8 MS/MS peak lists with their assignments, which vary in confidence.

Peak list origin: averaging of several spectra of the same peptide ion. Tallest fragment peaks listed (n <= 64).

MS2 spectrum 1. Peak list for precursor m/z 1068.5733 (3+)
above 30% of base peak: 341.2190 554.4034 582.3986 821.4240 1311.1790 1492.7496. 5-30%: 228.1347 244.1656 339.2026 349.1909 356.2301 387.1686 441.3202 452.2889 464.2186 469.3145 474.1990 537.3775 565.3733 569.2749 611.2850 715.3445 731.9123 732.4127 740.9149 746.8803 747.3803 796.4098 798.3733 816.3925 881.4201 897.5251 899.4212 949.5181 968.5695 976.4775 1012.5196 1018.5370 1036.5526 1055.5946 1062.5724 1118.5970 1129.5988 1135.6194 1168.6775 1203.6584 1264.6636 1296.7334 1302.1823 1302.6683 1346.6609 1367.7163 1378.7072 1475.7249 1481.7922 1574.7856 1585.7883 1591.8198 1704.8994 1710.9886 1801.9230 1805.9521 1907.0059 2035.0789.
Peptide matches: {"KLNLIPSMASIQ(+0.98)TTLVNNEVSKPLFDMAK": "98%"}
Peak identities:
mz,ion
349.1909,y3
464.2186,y4
611.2850,y5
821.4240,y7
949.5181,y8
1036.5526,y9
1135.6194,y10
1264.6636,y11
1378.7072,y12
1492.7496,y13
746.8803,y13²⁺
1591.8198,y14
796.4098,y14²⁺
1704.8994,y15
1805.9521,y16
1907.0059,y17
356.2301,b3
469.3145,b4
582.3986,b5
897.5251,b8
968.5695,b9
1055.5946,b10
1168.6775,b11
1475.7249,y13-NH3
1574.7856,y14-NH3
1302.6683,y24-H2O²⁺
339.2026,b3-NH3
452.2889,b4-NH3
565.3733,b5-NH3
441.3202,a4
554.4034,a5
1062.5724,p-H2O³⁺
228.1347,int LN
341.2190,int LNL
387.1686,int PSMA
474.1990,int PSMAS
747.3803,y13²⁺+i

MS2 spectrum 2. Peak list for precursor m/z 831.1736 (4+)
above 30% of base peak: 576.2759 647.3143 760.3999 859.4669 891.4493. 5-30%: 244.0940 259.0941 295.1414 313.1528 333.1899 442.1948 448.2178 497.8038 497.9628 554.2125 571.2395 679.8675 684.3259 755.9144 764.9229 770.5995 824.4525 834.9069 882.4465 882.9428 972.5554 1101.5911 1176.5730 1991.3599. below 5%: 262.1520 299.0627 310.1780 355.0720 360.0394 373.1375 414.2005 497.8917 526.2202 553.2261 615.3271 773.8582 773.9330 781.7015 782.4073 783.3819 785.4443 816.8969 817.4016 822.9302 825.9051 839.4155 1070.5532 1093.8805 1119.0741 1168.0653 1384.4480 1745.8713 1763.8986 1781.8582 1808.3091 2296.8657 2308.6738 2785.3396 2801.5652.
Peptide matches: {"KSGFIN(+0.98)KEGTRPAVVIPT(+79.97)N(+0.98)EELVIAQDASR": "60%", "KS(+79.97)GFIN(+0.98)KEGTRPAVVIPTN(+0.98)EELVIAQDASR": "20%", "KSGFIN(+0.98)KEGT(+79.97)RPAVVIPTN(+0.98)EELVIAQDASR": "10%"}
The site of the modification is ambiguous.
Peak identities for the leading candidate:
mz,ion
262.1520,y2
333.1899,y3
448.2178,y4
576.2759,y5
647.3143,y6
760.3999,y7
859.4669,y8
972.5554,y9
1101.5911,y10
244.0940,int QD
259.0941,int EE

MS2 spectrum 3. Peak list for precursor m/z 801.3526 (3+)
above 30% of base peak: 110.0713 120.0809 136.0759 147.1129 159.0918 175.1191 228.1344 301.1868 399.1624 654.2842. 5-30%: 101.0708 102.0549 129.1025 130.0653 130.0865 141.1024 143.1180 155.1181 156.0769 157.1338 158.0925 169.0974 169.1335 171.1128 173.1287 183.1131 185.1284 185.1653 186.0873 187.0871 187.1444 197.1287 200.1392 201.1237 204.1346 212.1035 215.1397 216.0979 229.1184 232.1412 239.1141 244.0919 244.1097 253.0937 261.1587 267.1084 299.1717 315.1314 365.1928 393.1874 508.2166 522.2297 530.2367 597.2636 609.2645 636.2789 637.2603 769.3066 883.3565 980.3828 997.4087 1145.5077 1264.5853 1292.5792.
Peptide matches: {"LGWSQYHDTGFINNN(+0.98)GPTHEN": "90%"}
Peak identities:
mz,ion
399.1624,y3
597.2636,y5
654.2842,y6
769.3066,y7
883.3565,y8
997.4087,y9
171.1128,b2
1145.5077,b10
1292.5792,b11
244.0919,y2-H2O
636.2789,y6-H2O
637.2603,y6-NH3
143.1180,a2
1264.5853,a11
200.1392,int IN-CO
216.0979,int SQ
228.1344,int IN
239.1141,int TH
244.1097,int GW
253.0937,int HD
261.1587,int FI
267.1084,int HE
393.1874,int GPTH
101.0708,immonium Q
102.0549,immonium E
110.0713,immonium H
120.0809,immonium F
136.0759,immonium Y
159.0918,immonium W

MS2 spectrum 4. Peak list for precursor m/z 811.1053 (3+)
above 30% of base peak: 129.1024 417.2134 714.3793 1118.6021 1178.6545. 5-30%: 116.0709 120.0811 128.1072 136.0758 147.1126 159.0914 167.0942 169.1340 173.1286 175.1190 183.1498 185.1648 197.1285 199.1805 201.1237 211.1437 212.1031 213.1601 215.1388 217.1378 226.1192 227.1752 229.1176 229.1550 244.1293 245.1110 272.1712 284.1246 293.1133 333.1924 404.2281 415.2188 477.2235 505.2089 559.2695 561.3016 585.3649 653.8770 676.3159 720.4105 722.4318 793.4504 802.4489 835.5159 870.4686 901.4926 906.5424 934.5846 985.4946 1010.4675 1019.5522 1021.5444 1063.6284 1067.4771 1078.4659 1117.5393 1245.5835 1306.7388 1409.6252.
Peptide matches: {"LLEINHAHLQLMESLLDEGKK": "60%"}
Peak identities:
mz,ion
147.1126,y1
802.4489,y7
227.1752,b2
720.4105,b6
129.1024,y1-H2O
559.2695,y5-NH3
199.1805,a2

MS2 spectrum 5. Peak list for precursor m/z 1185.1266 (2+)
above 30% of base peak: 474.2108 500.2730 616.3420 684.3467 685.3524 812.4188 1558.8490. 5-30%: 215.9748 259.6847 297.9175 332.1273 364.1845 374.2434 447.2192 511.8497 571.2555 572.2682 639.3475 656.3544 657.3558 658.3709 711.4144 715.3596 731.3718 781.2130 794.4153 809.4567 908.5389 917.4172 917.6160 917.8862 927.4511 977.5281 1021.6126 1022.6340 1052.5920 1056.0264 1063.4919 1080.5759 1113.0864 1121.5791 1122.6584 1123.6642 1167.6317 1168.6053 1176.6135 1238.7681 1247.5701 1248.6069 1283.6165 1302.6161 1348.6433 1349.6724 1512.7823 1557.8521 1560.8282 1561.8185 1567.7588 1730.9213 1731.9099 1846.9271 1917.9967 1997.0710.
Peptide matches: {"KGGPLADGIVITPSHNPPEDGGIK": "90%"}
Peak identities:
mz,ion
374.2434,y4
715.3596,y7
812.4188,y8
1348.6433,y13
731.3718,y14²⁺
1560.8282,y15
1730.9213,y17
639.3475,b7
809.4567,b9
908.5389,b10
1021.6126,b11
1122.6584,b12
1557.8521,b16
794.4153,y8-H2O
1176.6135,p-NH3²⁺
1123.6642,b12+i
1731.9099,y17+i

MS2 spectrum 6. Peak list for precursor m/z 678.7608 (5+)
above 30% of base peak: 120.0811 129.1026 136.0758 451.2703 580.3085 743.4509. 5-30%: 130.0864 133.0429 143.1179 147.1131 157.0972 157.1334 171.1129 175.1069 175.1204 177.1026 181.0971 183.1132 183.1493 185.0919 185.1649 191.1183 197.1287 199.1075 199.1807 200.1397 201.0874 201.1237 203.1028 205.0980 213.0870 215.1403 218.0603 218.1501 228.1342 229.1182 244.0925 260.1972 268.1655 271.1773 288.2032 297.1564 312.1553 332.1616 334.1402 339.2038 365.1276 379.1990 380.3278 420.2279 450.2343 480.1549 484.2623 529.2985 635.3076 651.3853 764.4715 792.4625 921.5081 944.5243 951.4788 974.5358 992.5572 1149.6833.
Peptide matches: {"LAQGPIALYC(+57.02)GFDPTADSLHLGHLVPLLC(+57.02)LK": "90%"}
Peak identities:
mz,ion
147.1131,y1
260.1972,y2
420.2279,y3
743.4509,y6
1149.6833,y10
992.5572,y18²⁺
651.3853,b7
764.4715,b8
129.1026,y1-H2O
130.0864,y1-NH3
450.2343,b5-NH3
157.1334,a2
268.1655,int GPI
339.2038,int GPIA
365.1276,int C(+57.02)GF
451.2703,int SLHL
480.1549,int C(+57.02)GFD
484.2623,int PLLC(+57.02)
120.0811,immonium F
133.0429,immonium C(cam)
136.0758,immonium Y

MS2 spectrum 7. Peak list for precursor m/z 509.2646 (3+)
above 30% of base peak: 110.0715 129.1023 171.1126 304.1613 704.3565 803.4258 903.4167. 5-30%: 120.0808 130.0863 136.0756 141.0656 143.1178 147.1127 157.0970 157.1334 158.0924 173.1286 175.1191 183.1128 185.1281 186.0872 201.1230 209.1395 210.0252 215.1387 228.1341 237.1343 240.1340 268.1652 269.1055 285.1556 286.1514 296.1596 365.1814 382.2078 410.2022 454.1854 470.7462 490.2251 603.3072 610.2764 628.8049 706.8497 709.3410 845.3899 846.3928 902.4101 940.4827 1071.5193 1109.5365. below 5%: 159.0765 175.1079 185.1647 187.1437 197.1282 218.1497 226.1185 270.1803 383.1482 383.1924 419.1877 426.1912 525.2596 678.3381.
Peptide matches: {"LGVANMHVTLADER": "99%"}
Peak identities:
mz,ion
175.1191,y1
304.1613,y2
419.1877,y3
490.2251,y4
603.3072,y5
704.3565,y6
803.4258,y7
940.4827,y8
470.7462,y8²⁺
1071.5193,y9
628.8049,y11²⁺
678.3381,y12²⁺
706.8497,y13²⁺
171.1126,b2
270.1803,b3
158.0924,y1-NH3
286.1514,y2-H2O
143.1178,a2
129.1023,int GV-CO
157.0970,int GV
157.1334,int LA-CO
173.1286,int VT-CO
183.1128,int VT-H2O
185.1281,int LA
186.0872,int AN
187.1437,int TL-CO
197.1282,int TL-H2O
201.1230,int VT
209.1395,int HV-CO
215.1387,int TL
228.1341,int GVA
237.1343,int HV
269.1055,int MH
285.1556,int VAN
383.1482,int NMH
454.1854,int ANMH
110.0715,immonium H

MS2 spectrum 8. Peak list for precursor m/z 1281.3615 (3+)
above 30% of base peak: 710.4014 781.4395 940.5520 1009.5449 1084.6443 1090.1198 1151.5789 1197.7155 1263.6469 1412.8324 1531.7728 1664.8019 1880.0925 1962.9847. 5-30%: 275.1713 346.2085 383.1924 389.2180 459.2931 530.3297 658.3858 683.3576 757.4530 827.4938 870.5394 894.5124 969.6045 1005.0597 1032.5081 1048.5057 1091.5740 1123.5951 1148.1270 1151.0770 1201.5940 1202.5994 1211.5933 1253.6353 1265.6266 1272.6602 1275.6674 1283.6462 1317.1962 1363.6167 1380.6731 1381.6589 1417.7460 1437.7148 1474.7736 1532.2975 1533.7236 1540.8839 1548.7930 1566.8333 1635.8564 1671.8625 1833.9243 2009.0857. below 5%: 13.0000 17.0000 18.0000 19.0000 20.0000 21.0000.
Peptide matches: {"LGFAIAHALDNSAPAVDGIEPELQSKIDVIVQALAGAK": "99%"}
Peak identities:
mz,ion
275.1713,y3
346.2085,y4
459.2931,y5
530.3297,y6
658.3858,y7
757.4530,y8
870.5394,y9
969.6045,y10
1084.6443,y11
1197.7155,y12
1412.8324,y14
1540.8839,y15
827.4938,y16²⁺
1880.0925,y18
940.5520,y18²⁺
2009.0857,y19
1005.0597,y19²⁺
1090.1198,y21²⁺
1474.7736,y29²⁺
1566.8333,y31²⁺
389.2180,b4
710.4014,b7
781.4395,b8
894.5124,b9
1009.5449,b10
1123.5951,b11
1548.7930,b16
1833.9243,b19
1962.9847,b20
1151.5789,b23²⁺
1263.6469,b13-H2O
1531.7728,b16-NH3
1275.6674,p-NH3³⁺
383.1924,int PAVD

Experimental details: The sample derives from Escherichia coli. Fragmentation by HCD.